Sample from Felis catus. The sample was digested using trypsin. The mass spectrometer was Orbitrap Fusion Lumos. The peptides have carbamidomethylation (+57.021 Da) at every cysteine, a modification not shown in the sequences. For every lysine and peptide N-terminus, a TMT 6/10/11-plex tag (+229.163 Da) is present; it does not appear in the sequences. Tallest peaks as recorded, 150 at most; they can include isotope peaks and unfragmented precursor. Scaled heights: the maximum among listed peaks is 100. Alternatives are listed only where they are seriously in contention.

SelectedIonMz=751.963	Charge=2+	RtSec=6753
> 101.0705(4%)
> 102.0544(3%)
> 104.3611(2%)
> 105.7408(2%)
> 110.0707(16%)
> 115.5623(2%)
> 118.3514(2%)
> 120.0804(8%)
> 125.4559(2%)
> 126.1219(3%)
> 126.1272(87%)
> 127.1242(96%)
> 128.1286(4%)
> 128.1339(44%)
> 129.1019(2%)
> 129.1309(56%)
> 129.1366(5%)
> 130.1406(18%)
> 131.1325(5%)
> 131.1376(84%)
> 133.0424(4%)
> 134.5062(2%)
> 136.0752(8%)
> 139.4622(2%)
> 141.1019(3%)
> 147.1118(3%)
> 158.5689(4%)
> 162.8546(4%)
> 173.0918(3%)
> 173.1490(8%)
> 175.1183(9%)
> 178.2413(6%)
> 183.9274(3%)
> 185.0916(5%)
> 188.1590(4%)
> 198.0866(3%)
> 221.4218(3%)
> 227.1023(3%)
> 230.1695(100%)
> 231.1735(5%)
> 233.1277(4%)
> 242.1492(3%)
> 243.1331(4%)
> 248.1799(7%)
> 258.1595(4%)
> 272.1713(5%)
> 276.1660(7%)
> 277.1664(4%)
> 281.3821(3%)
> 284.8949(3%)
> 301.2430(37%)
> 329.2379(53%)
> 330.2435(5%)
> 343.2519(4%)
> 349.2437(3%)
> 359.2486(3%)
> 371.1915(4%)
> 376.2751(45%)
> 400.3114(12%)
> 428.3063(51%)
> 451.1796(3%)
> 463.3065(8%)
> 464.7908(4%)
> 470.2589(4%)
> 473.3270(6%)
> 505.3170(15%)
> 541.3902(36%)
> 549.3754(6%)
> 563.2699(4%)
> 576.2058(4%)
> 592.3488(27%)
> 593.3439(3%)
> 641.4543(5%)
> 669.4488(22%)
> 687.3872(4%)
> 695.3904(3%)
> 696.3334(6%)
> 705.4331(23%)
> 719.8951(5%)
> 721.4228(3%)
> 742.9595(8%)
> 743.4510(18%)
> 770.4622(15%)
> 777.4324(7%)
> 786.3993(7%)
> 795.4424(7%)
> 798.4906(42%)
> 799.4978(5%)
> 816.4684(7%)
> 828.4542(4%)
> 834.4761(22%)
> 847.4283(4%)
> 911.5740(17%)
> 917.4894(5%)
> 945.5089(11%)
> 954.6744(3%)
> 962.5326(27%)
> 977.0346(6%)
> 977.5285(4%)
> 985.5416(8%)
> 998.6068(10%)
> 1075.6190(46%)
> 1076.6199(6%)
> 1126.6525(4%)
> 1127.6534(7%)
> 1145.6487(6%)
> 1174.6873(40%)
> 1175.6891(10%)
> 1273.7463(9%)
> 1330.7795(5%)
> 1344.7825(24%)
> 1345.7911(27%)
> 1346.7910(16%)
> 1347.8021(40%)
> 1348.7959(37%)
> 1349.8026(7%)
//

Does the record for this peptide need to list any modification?
None.

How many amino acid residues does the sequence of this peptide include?
9 residues long.

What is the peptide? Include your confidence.
VVLQELSEK
Match confidence: 0.99
Runners-up: none in contention

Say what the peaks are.
- Q immonium, 101.0705
- E immonium, 102.0544
- reporter ion, 126.1219
- reporter ion, 126.1272
- reporter ion, 127.1242
- reporter ion, 128.1286
- reporter ion, 128.1339
- reporter ion, 129.1309
- reporter ion, 129.1366
- reporter ion, 130.1406
- reporter ion, 131.1325
- reporter ion, 131.1376
- intact tag, 230.1695
- intact tag M+1, 231.1735
- int LQ, 242.1492
- int EL, 243.1331
- a1, 301.2430
- b1, 329.2379
- b1 M+1, 330.2435
- y1-NH3, 359.2486
- int LQE, 371.1915
- y1, 376.2751
- a2, 400.3114
- b2, 428.3063
- int VLQE, 470.2589
- y2, 505.3170
- b3, 541.3902
- y3, 592.3488
- a4, 641.4543
- b4, 669.4488
- y4, 705.4331
- precursor-H2O^2, 742.9595
- precursor-NH3^2, 743.4510
- b5, 798.4906
- b5 M+1, 799.4978
- y5-H2O, 816.4684
- y5, 834.4761
- b6, 911.5740
- y6-NH3, 945.5089
- y6, 962.5326
- b7, 998.6068
- y7, 1075.6190
- y7 M+1, 1076.6199
- b8, 1127.6534
- y8, 1174.6873
- y8 M+1, 1175.6891

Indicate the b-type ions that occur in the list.
b1, b2, b3, b4, b5, b6, b7 and b8.

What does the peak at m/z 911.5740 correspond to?
m/z 911.5740 is assigned as b6, that is, the first 6 residues (VVLQEL), charge 1+.